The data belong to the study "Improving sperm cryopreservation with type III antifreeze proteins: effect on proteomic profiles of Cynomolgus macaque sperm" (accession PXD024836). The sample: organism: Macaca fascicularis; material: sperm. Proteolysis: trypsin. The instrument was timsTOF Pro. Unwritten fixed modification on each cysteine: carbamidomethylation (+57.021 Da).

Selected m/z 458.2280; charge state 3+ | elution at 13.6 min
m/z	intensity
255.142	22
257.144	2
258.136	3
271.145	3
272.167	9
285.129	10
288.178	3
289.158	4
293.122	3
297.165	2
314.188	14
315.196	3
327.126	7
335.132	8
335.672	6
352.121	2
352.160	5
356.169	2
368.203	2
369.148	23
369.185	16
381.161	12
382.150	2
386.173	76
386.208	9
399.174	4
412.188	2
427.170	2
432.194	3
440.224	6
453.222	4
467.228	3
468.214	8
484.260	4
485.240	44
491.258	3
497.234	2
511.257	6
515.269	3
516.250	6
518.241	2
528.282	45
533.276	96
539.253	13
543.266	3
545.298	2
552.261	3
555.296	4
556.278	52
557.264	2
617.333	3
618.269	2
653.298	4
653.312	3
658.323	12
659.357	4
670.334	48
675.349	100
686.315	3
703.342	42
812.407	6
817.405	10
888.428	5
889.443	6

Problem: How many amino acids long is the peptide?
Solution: 11 residues.

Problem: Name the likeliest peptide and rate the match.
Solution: RNDVAFHFNPR [0.99]

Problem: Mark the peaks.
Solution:
  675.349 a6
  533.276 y4
  386.173 b3
  556.278 b5
  670.334 y5
  528.282 a5
  485.240 b4
  703.342 b6
  369.148 b3-NH3
  255.142 y2-NH3
  369.185 y3-NH3
  539.253 b5-NH3
  285.129 int. FH
  817.405 y6
  272.167 y2
  386.208 y3
  468.214 b4-NH3
  335.672 y5++
  516.250 y4-NH3
  888.428 y7
  399.174 int. HFN
  653.312 y5-NH3
  467.228 b4-H2O
  271.145 b2
  515.269 y4-H2O
  686.315 b6-NH3
  412.188 b7-NH3++
  356.169 int. AFH